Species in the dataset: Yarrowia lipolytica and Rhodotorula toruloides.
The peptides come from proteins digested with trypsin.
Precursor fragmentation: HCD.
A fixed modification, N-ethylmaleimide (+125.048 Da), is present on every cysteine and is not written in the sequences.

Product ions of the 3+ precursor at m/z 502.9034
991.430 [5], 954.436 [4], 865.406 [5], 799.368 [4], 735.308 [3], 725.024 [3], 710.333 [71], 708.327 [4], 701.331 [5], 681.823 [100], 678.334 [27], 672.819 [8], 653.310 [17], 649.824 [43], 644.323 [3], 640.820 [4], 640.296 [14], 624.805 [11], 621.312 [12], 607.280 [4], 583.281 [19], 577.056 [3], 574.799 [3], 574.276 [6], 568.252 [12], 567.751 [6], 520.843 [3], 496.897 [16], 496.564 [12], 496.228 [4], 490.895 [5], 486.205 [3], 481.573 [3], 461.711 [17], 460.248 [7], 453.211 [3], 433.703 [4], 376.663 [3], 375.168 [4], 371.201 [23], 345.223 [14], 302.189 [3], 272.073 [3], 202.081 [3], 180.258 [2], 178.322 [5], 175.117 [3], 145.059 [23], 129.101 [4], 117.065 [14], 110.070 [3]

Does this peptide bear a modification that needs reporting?
Yes, the peptide has oxidation on M11 and deamidation on N12.

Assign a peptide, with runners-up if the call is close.
SGGGTRPGETM(ox)N(deam)GLR [0.99]

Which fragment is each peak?
y1+ = 175.117; y3+ = 345.223; y4+ = 460.248; y5+ = 607.280; y6+ = 708.327; y9+ = 991.430; y9++ = 496.228; y10++ = 574.276; y11++ = 624.805; y12++ = 653.310; y13++ = 681.823; y14++ = 710.333; b2+ = 145.059; b3+ = 202.081; b9+ = 799.368; y12-CH4SO++ = 621.312; y13-CH4SO++ = 649.824; y13-H2O++ = 672.819; y14-CH4SO++ = 678.334; y14-H2O++ = 701.331; a2+ = 117.065; p-H2O+++ = 496.897

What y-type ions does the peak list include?
y1, y3, y4, y5, y6, y9, y10, y11, y12, y13 and y14.

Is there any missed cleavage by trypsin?
Zero missed sites.

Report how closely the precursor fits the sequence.
Calculation gives m/z 502.9037, hence an error of -0.6 ppm.